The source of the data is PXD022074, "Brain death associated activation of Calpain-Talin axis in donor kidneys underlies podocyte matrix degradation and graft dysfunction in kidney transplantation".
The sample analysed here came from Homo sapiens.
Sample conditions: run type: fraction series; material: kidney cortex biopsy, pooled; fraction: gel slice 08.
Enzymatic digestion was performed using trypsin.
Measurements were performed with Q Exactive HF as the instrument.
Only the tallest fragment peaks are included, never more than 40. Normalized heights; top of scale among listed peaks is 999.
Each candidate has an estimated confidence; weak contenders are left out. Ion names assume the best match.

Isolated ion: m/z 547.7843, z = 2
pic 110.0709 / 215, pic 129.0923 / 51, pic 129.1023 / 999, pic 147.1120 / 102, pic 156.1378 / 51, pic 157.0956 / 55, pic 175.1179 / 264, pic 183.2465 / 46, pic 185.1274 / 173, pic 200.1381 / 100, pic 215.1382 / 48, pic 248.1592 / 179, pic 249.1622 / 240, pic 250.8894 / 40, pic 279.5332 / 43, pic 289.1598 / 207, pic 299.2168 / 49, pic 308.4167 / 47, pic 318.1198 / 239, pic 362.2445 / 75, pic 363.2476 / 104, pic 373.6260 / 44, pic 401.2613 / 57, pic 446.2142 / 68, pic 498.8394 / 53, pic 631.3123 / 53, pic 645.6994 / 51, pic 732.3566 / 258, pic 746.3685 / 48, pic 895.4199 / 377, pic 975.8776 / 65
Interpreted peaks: [(175.12, "y1"), (200.14, "b2"), (289.16, "y2"), (631.31, "y5"), (732.36, "y6"), (895.42, "y7")]
Candidate: AKYTLNDNR
Est. probability: 99%
Modifications: none
Molecular formula: C46H75N15O16
Monoisotopic mass: 1093.5516 Da
Precursor mass error: +2.2 ppm
Explained intensity: 29%
Bonds covered: 5 of 8
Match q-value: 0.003
From protein: Plexin-B1 (PLXNB1, O43157)
Location: 1730-1738
Measured neutral mass: 1093.554 Da